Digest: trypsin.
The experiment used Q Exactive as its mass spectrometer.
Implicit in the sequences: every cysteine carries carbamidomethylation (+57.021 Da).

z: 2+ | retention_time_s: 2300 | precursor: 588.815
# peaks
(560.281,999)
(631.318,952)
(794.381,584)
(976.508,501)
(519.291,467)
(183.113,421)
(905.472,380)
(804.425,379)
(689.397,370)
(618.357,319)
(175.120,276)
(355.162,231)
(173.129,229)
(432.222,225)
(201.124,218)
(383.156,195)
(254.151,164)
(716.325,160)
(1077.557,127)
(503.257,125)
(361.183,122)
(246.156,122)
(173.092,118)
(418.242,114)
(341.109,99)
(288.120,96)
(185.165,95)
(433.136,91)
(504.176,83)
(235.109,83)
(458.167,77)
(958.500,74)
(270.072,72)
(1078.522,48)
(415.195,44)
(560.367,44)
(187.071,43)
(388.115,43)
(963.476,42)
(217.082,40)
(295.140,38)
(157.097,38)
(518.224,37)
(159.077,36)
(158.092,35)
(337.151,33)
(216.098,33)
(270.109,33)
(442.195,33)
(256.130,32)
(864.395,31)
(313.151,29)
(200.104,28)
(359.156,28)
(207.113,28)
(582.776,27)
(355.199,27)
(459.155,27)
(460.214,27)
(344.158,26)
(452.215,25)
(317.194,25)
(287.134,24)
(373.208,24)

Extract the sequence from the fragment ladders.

The precursor ion (m/z 588.815, charge 2+) has a neutral mass of 1175.615 Da.

y fragments, read from the C-terminus, starting with one water and one proton (19.018):
y1 175.120: +156.102 = R
y2 246.156: +71.036 = A
y3 317.194: +71.038 = A
y4 418.242: +101.048 = T
y5 519.291: +101.049 = T
y6 618.357: +99.066 = V
y7 689.397: +71.040 = A
y8 804.425: +115.028 = D
y9 905.472: +101.047 = T
y10 976.508: +71.036 = A
y11 1077.557: +101.049 = T
End of the y ladder to MH+: 99.07 = V

b ladder from the N-terminus, baseline proton = 1.007:
b2 201.124: +200.117 = perhaps L/I + S, or T + V (order unknown)
b4 373.208: +172.084 = perhaps A + T (order unknown)

Calculated mass 1175.615 Da; matched peptide VTATDAVTTAAR.

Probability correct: 99%
Ion assignments:
y1-NH3	158.09
internal DA-CO	159.08
internal TA	173.09
a2	173.13
y1	175.12
b2-H2O	183.11
internal DA	187.07
b2	201.12
internal TD	217.08
y2	246.16
b3-H2O	254.15
internal ATD-H2O	270.11
internal ATD	288.12
y3	317.19
b4-H2O	355.20
internal ATDA	359.16
b4	373.21
y4	418.24
y5	519.29
y6	618.36
y7	689.40
y8	804.43
y9	905.47
y10-H2O	958.50
y10	976.51
y11	1077.56